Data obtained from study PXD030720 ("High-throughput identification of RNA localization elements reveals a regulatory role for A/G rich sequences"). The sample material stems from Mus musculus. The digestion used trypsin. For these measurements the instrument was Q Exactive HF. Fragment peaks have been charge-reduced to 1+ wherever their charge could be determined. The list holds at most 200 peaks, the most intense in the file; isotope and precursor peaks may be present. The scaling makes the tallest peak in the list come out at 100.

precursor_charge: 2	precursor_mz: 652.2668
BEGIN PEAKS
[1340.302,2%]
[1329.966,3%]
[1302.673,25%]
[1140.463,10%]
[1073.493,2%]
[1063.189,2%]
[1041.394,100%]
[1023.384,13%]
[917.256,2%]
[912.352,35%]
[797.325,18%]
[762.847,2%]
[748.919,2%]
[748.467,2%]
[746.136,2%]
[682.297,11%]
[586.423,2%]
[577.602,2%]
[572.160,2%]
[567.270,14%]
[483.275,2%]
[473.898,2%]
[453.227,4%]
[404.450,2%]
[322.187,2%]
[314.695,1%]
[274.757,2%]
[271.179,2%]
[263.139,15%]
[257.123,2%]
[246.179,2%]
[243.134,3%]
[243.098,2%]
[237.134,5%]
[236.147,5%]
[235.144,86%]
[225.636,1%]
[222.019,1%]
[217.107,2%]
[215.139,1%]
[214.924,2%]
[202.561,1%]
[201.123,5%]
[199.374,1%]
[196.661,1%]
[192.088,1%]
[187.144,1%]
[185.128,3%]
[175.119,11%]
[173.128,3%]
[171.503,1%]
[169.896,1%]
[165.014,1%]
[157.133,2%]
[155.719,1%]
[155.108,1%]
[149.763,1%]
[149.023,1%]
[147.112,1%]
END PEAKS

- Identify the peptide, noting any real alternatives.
  YVEDDDNMFR
Probability: 99%

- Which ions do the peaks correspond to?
  y1 = 175.12, y2 = 322.19, y3 = 453.23, y4 = 567.27, y5 = 682.30, y6 = 797.33, y7 = 912.35, y8 = 1041.39, y9 = 1140.46, b2 = 263.14, y8-H2O = 1023.38, a2 = 235.14, a2 isotope = 236.15

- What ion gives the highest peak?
  The ion observed at m/z 1041.394 is y8. It represents the last 8 residues (EDDDNMFR), charge 1+.

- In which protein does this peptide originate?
  Glycylpeptide N-tetradecanoyltransferase 1 (Nmt1, O70310), residues 180 to 189 (not unique: other genes encoding it, 1).